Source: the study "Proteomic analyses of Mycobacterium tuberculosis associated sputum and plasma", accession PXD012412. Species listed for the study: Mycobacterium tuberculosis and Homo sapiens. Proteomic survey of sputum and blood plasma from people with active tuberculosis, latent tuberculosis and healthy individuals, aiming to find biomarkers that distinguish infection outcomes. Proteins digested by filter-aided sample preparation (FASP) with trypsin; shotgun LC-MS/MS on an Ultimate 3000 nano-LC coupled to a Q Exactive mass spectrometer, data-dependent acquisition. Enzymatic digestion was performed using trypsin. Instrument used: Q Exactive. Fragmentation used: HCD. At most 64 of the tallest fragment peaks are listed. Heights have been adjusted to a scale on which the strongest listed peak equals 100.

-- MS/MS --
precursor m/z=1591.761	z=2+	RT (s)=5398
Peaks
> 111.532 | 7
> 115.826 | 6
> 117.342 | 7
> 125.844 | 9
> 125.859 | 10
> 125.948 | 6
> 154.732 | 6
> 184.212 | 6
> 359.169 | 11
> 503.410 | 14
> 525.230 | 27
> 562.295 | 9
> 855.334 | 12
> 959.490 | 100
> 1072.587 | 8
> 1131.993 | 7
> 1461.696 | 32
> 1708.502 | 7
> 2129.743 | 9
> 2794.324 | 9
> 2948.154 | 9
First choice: NFPPSQDASGDLYTTSSQLTLPATQC[Propionamide]LAGK
Probability: 0.35
Competing matches: none
Neutral mass: 3181.507 Da
Fragment annotation: 562.30: y(5), 959.49: y(9), 1072.59: y(10), 359.17: b(3), 525.23: internal PPSQD